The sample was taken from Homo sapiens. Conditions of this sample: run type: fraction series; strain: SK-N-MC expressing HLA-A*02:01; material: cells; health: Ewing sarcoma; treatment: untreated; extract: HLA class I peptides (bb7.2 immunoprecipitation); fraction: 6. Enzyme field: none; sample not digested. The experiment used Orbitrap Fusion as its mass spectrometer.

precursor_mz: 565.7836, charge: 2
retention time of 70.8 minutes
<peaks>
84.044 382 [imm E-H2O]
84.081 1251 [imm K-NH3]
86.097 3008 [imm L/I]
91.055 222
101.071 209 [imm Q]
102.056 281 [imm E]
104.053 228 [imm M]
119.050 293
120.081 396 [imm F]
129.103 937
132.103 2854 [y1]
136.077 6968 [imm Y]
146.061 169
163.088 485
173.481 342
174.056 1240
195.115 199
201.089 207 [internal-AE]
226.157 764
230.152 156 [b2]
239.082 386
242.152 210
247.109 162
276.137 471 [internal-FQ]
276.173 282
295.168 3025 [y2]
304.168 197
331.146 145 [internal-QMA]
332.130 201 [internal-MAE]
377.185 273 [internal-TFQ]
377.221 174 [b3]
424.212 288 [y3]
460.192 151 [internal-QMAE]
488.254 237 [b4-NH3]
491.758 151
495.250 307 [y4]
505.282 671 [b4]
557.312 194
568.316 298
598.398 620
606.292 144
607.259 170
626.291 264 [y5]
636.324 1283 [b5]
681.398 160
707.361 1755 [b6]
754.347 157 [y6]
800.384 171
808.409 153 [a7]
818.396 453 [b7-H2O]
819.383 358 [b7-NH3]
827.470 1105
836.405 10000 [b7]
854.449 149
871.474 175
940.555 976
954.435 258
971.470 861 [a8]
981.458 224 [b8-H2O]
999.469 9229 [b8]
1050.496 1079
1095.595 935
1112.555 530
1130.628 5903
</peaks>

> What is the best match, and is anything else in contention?
KTFQMAEYL
Match confidence: very strong
Close rivals: none

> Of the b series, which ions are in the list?
b2, b3, b4, b5, b6, b7 and b8.

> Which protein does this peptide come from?
Replication factor C subunit 2 (RFC2, P35250), residues 304 to 312.

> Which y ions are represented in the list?
y1, y2, y3, y4, y5 and y6.